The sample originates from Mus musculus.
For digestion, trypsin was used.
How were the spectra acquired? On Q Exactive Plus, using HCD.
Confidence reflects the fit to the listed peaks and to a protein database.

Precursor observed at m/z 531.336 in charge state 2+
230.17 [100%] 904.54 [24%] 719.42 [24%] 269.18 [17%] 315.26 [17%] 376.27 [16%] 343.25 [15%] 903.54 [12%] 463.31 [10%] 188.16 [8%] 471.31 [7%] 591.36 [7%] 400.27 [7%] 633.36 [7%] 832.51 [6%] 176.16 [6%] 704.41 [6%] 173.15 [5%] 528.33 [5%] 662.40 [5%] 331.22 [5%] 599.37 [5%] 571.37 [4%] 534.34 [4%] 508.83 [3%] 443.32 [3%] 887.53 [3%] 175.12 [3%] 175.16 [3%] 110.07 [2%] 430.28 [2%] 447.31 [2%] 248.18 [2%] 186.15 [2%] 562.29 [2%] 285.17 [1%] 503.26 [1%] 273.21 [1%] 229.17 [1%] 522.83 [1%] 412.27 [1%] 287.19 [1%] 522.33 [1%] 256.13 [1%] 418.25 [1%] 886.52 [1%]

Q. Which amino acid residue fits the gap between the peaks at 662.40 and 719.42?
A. They sit 57.02 apart, and that matches glycine (G) (residue mass 57.02).

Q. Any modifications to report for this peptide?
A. Yes, list a TMT 6/10/11-plex tag on the N-terminus and a TMT 6/10/11-plex tag on K7.

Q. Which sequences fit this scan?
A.
* [TMT6plex]-IGAGASK[TMT6plex] (0.99)

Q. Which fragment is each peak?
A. 230.17 is tag ion | 315.26 is a1 | 343.25 is b1 | 376.27 is y1 | 400.27 is b2 | 443.32 is a3 | 463.31 is y2 | 471.31 is b3 | 522.33 is p-H2O^2+ | 522.83 is p-NH3^2+ | 528.33 is b4 | 534.34 is y3 | 571.37 is a5 | 591.36 is y4 | 599.37 is b5 | 662.40 is y5 | 719.42 is y6

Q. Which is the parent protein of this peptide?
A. Rho GTPase-activating protein 17 (Arhgap17, Q3UIA2), residues 289 to 295.

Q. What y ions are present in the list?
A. y1, y2, y3, y4, y5 and y6.

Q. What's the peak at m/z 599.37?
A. The peak at m/z 599.37 belongs to b5, i.e. the first 5 residues (IGAGA), charge 1+.